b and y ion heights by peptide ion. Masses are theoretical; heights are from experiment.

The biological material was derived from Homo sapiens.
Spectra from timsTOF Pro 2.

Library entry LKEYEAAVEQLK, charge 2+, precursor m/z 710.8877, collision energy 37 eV
242.186/1.000 [b2+]
371.229/0.762 [b3+]
388.255/0.590 [y3+]
517.298/0.352 [y4+]
534.292/0.219 [b4+]
616.366/0.600 [y5+]
687.404/0.448 [y6+]
734.372/0.600 [b6+]
758.441/0.400 [y7+]
805.409/0.229 [b7+]
887.483/0.190 [y8+]
904.477/0.857 [b8+]
1033.520/0.409 [b9+]
1050.547/0.876 [y9+]
1161.579/0.305 [b10+]
1179.589/0.590 [y10+]
1274.663/0.276 [b11+]

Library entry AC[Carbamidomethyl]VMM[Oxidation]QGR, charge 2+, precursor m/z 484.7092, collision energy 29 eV
232.075/0.700 [b2+]
331.143/0.540 [b3+]
360.199/0.100 [y3+]
507.234/0.540 [y4+]
638.275/1.000 [y5+]
737.343/0.280 [y6+]

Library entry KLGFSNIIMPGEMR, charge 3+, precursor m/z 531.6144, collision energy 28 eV
295.142/0.546 [y5++]
435.202/0.128 [y3+]
492.223/0.791 [y4+]
589.276/0.709 [y5+]
647.351/1.000 [b6+]
720.317/0.593 [y6+]
760.435/0.267 [b7+]
833.401/0.116 [y7+]
873.519/0.430 [b8+]
1004.560/0.128 [b9+]